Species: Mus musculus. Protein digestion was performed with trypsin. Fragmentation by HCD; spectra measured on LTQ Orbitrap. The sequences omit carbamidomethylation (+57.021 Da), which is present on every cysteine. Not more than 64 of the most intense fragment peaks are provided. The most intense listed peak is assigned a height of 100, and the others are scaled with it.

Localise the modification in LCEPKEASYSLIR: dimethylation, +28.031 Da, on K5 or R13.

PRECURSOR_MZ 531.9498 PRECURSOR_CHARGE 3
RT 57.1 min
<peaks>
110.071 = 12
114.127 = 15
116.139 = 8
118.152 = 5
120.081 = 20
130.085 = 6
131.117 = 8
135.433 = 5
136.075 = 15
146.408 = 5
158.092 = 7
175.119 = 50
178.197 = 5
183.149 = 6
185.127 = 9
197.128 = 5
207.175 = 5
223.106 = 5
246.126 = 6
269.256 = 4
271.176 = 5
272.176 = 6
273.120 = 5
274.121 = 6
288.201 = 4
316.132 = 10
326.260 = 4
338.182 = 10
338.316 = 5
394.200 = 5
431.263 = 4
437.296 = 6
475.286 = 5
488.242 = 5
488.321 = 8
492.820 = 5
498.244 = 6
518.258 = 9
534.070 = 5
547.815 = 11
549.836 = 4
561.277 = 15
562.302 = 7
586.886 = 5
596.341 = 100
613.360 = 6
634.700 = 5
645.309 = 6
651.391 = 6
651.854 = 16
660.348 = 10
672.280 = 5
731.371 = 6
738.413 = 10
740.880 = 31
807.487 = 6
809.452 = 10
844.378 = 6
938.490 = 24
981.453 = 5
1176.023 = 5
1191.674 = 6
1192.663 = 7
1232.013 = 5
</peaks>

The modification is assigned to K5: LCEPK[Dimethyl]EASYSLIR. y_1 at 175.119, y_6 at 738.413 and y_8 at 938.490: consistent with K5, not with R13.

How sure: 90%
Ions assigned:
175.119 → y_1
288.201 → y_2
488.321 → y_4
651.391 → y_5
738.413 → y_6
809.452 → y_7
938.490 → y_8
547.815 → y_9 2+
1191.674 → y_10
596.341 → y_10 2+
740.880 → y_12 2+
274.121 → b_2
158.092 → y_1-NH3
271.176 → y_2-NH3
651.854 → y_11-H2O 2+
645.309 → b_11-NH3 2+
246.126 → a_2
136.075 → immonium Y